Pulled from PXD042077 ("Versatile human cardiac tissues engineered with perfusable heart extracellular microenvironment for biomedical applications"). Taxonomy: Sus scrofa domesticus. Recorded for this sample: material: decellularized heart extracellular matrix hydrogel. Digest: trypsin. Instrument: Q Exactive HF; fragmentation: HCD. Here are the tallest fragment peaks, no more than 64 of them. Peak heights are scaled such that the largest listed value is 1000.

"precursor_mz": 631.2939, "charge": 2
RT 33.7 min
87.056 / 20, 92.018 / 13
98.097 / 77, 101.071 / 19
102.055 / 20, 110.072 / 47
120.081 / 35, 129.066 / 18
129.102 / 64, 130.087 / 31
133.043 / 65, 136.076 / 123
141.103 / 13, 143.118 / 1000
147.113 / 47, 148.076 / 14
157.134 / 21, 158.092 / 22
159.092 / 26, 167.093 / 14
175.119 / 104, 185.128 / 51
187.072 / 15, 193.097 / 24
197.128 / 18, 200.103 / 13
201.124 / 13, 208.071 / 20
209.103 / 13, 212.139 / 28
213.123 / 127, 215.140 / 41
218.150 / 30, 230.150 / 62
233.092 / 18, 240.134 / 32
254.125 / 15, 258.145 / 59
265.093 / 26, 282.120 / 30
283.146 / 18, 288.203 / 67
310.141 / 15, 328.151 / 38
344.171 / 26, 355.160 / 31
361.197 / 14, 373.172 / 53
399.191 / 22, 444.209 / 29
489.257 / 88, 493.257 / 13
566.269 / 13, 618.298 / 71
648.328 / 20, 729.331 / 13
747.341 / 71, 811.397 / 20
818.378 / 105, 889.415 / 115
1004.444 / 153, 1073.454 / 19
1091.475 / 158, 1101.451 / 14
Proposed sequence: (cam)-LSDAAEEGAWR
P(correct): 0.85
Modifications: carbamidomethylation on the N-terminus; Formula: C53H80N16O20; Calculated monoisotopic mass: 1260.5735 Da; Intensity explained: 64%; Bond coverage: 9 of 10; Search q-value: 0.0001; From protein: Protein-glutamine gamma-glutamyltransferase 2 (TGM2, A0A0B8RZZ6); Location: 79-89; Observed mass: 1260.573 Da; Residues the ladder does not order: G8-A9
Fragment ions:
ion	m/z
int(GA-CO)	101.071
Imm-E	102.055
int(GA)	129.066
a1	143.118
y1-NH3	158.092
Imm-W	159.092
y1	175.119
int(DA)	187.072
a2	230.150
b2-H2O	240.134
b2	258.145
y2-NH3	344.171
b3-H2O	355.160
y2	361.197
b3	373.172
b4	444.209
y4	489.257
y5	618.298
y6-H2O	729.331
y6	747.341
y7	818.378
y8	889.415
y9	1004.444
y10-H2O	1073.454
y10	1091.475